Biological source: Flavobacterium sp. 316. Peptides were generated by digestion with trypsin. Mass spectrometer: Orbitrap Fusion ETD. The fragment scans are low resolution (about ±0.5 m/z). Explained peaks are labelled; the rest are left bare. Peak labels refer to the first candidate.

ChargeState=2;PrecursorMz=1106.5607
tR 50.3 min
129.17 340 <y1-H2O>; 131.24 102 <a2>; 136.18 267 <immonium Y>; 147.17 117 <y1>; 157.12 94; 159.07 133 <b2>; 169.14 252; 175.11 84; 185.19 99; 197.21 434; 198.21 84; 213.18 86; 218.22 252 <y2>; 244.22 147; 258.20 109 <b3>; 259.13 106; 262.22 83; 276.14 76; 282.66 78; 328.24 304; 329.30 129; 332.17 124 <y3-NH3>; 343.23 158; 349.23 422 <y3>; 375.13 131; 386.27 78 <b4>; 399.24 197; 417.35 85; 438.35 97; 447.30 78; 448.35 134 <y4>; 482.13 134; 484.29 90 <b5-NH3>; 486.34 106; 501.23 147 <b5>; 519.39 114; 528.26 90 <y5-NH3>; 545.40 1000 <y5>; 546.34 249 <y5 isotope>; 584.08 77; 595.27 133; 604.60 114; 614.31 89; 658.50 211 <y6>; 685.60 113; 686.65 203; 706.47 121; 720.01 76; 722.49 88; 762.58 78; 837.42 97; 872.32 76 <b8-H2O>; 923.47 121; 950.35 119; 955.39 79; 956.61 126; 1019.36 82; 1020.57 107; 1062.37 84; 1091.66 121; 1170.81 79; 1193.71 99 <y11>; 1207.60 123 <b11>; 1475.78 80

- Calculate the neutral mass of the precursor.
  (m/z − 1.00728) × 2 = 2211.107 Da.

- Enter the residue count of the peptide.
  20 residues.

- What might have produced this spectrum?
  SAVQDFKNEMGYIAIPVMAK (0.99)

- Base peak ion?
  m/z 545.40 is labelled y5, which refers to the last 5 residues (PVMAK), charge 1+.

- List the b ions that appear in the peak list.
  b2, b3, b4, b5 and b11.